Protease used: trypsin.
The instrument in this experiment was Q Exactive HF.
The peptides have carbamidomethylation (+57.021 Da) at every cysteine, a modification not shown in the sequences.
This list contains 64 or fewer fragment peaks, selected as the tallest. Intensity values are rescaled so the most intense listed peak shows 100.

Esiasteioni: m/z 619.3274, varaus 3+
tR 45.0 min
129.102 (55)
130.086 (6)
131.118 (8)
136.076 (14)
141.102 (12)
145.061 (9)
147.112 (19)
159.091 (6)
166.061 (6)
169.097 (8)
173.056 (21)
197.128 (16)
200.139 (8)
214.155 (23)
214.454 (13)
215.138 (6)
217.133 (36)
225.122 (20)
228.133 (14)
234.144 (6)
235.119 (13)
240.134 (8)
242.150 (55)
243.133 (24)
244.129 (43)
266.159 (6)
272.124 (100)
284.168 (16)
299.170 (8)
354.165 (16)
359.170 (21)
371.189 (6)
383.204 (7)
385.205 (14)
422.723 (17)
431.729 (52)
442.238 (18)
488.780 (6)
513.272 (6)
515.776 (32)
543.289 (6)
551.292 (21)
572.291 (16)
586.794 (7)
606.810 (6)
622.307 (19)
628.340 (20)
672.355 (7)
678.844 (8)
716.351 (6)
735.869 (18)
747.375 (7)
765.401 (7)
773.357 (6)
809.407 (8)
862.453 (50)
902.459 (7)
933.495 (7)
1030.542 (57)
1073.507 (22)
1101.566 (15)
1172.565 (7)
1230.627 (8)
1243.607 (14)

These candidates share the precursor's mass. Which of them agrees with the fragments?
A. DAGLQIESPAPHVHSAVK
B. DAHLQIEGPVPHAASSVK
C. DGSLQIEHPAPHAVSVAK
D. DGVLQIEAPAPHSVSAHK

Selected: D, DGVLQIEAPAPHSVSAHK. Tally of matched b and y ions: 1 for A, 1 for B, 3 for C and 19 for D.

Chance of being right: 99%
Ions assigned: y1-H2O 129.102; y1-NH3 130.086; AP-CO internal 141.102; a2 145.061; y1 147.112; AP internal 169.097; b2 173.056; LQ-CO internal 214.155; IE-CO internal 215.138; IE-H2O internal 225.122; PH internal 235.119; APA internal 240.134; LQ internal 242.150; IE internal 243.133; a3 244.129; y2-H2O 266.159; b3 272.124; y2 284.168; QIE internal 371.189; y7 2+ 383.204; b4 385.205; y8-H2O 2+ 422.723; y8 2+ 431.729; y4 442.238; b5 513.272; y10 2+ 515.776; y11 2+ 551.292; y12-H2O 2+ 606.810; y6 628.340; y13 2+ 672.355; y7 765.401; b8-NH3 809.407; y8 862.453; y9 933.495; y10 1030.542; y11 1101.566; y12 1230.627
Likely also present: GSPFNIAVGDKEMAHASK, 3+, precursor 620.31. Ions: y2 234.144; y7 773.357; y10 1073.507; y11 1172.565; y12 1243.607